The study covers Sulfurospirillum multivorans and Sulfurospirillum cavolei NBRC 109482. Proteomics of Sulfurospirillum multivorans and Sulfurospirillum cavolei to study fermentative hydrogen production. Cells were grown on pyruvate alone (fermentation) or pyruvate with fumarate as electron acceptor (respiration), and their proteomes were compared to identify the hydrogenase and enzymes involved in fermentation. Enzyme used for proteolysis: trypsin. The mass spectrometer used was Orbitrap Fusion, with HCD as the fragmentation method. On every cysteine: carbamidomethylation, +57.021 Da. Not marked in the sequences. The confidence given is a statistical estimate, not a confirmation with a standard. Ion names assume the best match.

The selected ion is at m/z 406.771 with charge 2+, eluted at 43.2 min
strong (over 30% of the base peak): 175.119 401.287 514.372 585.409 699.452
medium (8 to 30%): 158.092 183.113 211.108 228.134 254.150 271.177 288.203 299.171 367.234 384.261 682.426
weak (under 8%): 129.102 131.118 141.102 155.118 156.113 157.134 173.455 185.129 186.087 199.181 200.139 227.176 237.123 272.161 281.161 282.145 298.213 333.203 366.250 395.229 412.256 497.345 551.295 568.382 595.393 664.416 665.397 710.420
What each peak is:
AL-CO internal	157.134
y(1)-NH3	158.092
y(1)	175.119
AL internal	185.129
NA internal	186.087
LL-CO internal	199.181
a(2)	200.139
b(2)-NH3	211.108
LL internal	227.176
b(2)	228.134
a(3)	271.177
b(3)-H2O	281.161
b(3)-NH3	282.145
y(2)	288.203
ALL internal	298.213
b(3)	299.171
y(3)-NH3	384.261
b(4)-NH3	395.229
y(3)	401.287
b(4)	412.256
y(4)-NH3	497.345
y(4)	514.372
y(5)-NH3	568.382
y(5)	585.409
y(6)-NH3	682.426
y(6)	699.452
Best hit: INALLLR
Estimated confidence: medium
Competing matches: LNALILR [very low]
Measured neutral mass: 811.527 Da